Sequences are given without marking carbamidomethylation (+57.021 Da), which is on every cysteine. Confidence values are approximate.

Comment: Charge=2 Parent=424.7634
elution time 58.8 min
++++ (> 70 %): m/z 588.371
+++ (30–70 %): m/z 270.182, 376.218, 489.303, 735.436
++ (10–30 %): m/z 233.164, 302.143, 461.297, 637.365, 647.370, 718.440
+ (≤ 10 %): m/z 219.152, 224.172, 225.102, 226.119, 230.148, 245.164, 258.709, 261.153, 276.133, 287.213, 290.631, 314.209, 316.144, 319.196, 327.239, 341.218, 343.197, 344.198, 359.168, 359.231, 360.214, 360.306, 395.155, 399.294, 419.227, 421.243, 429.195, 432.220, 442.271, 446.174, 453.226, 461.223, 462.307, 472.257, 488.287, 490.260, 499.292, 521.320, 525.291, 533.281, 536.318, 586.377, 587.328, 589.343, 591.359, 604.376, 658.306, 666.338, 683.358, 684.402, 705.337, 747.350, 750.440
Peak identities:
319.196 → y3 +ATK
376.218 → y4 +G
489.303 → y5 +L
588.371 → y6 +V
735.436 → y7 +F
230.148 → y2-H2O
684.402 → b7-H2O
233.164 → a2
270.182 → int VLG
341.218 → int VLGA
343.197 → int LGAT
Suggested sequence: IFVLGATK, 98%
Chemical formula: C41H69N9O10
Monoisotopic mass: 847.5167 Da
Precursor mass error: -5.3 ppm
Share of listed intensity explained: 51%
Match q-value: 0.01
Taxon: Schizosaccharomyces pombe
Residues whose order the peaks leave open: A6-K8

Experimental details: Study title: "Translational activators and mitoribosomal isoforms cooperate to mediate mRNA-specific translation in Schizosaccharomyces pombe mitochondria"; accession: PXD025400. Organism(s): Schizosaccharomyces pombe 927. Enzymatic digestion was performed using trypsin. Run on timsTOF Pro.